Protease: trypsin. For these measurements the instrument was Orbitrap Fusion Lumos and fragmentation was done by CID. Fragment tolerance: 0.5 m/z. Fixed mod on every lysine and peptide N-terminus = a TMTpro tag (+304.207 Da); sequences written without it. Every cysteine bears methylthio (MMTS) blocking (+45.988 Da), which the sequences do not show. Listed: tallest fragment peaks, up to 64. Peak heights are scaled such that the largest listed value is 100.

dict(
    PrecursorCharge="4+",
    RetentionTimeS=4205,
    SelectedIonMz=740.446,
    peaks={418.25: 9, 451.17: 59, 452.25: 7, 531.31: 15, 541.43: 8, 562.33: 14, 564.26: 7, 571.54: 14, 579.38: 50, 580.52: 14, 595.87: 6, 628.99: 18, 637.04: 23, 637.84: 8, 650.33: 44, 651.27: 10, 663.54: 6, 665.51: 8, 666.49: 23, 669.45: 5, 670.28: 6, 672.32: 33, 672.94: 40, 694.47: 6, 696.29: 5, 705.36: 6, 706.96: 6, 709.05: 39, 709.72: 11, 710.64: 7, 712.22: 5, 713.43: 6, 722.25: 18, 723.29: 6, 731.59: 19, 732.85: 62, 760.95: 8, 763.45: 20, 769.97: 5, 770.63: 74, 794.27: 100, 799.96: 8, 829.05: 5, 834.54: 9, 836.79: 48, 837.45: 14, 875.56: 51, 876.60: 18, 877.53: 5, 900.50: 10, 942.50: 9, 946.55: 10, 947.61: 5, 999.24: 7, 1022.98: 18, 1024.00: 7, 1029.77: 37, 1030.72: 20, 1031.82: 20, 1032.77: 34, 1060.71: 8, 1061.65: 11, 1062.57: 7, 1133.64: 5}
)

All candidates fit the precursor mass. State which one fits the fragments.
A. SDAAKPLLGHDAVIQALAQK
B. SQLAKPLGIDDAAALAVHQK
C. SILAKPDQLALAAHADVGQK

A, i.e. SDAAKPLLGHDAVIQALAQK. b and y ions with a match: 20 for A, 7 for B and 6 for C.

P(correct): 99%
Matched peaks:
m/z 451.17: y1
m/z 579.38: y2
m/z 650.33: y3
m/z 763.45: y4
m/z 541.43: b5++
m/z 731.59: b9++
m/z 799.96: b10++
m/z 942.50: b13++
m/z 628.99: b13+++
m/z 999.24: b14++
m/z 666.49: b14+++
m/z 709.05: b15+++
m/z 732.85: b16+++
m/z 770.63: b17+++
m/z 794.27: b18+++
m/z 836.79: b19+++
m/z 562.33: y2-NH3
m/z 834.54: y5 or y13++
m/z 452.25: y1 isotope
m/z 580.52: y2 isotope
m/z 651.27: y3 isotope